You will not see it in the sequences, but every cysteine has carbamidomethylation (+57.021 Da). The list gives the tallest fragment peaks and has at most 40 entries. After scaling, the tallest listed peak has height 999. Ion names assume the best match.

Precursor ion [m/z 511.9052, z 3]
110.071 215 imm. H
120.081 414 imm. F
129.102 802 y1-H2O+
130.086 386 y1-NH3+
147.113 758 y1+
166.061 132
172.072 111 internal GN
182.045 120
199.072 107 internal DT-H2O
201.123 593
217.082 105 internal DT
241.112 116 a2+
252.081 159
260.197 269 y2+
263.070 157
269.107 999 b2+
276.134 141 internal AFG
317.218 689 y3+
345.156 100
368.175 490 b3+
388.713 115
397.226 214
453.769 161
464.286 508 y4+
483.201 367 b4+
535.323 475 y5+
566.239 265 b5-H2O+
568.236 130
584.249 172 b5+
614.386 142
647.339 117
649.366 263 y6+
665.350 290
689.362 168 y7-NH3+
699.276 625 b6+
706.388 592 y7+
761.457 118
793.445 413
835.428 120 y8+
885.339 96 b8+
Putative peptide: MHVDTDEGNAFGLK
Match probability: 99%
Mods: none; Chemical formula: C65H100N18O23S; Theoretical neutral mass: 1532.6929 Da; Mass error: +0.5 ppm; Matched intensity: 76%; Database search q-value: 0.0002; Observed mass: 1532.694 Da; Order not shown by the fragments: M1-H2

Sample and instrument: Digestion enzyme: trypsin. Peptides were fragmented with HCD and the spectra were recorded on Orbitrap Exploris 480.